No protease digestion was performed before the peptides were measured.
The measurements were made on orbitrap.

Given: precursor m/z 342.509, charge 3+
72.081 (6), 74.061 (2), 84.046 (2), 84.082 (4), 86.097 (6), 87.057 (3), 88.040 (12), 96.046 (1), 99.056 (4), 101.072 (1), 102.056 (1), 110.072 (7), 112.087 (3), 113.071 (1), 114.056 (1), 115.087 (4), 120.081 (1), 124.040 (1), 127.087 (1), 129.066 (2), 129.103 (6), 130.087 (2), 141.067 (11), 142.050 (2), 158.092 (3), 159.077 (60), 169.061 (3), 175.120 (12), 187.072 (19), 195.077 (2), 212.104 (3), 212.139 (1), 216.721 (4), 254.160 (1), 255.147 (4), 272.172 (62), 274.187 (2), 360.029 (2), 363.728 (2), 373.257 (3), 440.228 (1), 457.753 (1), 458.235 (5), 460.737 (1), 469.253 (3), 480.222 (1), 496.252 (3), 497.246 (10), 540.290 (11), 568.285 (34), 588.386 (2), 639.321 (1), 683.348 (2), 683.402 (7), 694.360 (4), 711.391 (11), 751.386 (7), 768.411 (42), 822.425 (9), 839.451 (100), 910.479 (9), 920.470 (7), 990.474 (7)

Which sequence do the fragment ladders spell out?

With a charge of 3+, the precursor at m/z 342.509 amounts to 1024.505 Da as a neutral molecule.

y series, reading in from the C-terminus, initial value water plus a proton (19.018):
y1 175.120: +156.102 = R
y2 272.172: +97.052 = P
y? 458.235: +186.063 = a gap consistent with W, or A + D, or E + G
y? 711.391: +253.156 = a gap consistent with P + R
y? 768.411: +57.020 = G
y? 839.451: +71.040 = A
y? 910.479: +71.028 = A
From: last y ion; to: whole peptide (MH+); difference: 115.03 = D

Stepping through the b ions from the N-terminus, beginning from a proton (1.007):
b? 187.072: +186.065 = a gap consistent with W, or A + D, or E + G
b? 568.285: +381.213 = a gap (residues unknown)

So far the sequence reads DAAG[253.156][186.063]PR, with masses in place of the unread parts.

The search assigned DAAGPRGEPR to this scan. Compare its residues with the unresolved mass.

- PR: calculated 253.154, observed 253.156
- GE: calculated 186.064, observed 186.063
The whole peptide comes to 1024.505 Da, against 1024.505 measured.

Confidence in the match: very strong, 99%
Ions assigned: y(1) +R 175.120; y(2) +P 272.172; y(4) +GE 458.235; y(6) +PR 711.391; y(7) +G 768.411; y(8) +A 839.451; y(9) +A 910.479; b(2) +DA 187.072; b(6) 568.285; y(1)-NH3 158.092; y(2)-H2O 254.160; y(2)-NH3 255.147; y(4)-H2O 440.228; y(6)-NH3 694.360; y(7)-NH3 751.386; y(8)-NH3 822.425; b(2)-H2O 169.061; a(1) 88.040; a(2) 159.077; a(6) 540.290; internal AG-CO 101.072; internal AG 129.066; immonium E-H2O 84.046; immonium E 102.056; immonium R-NH3 112.087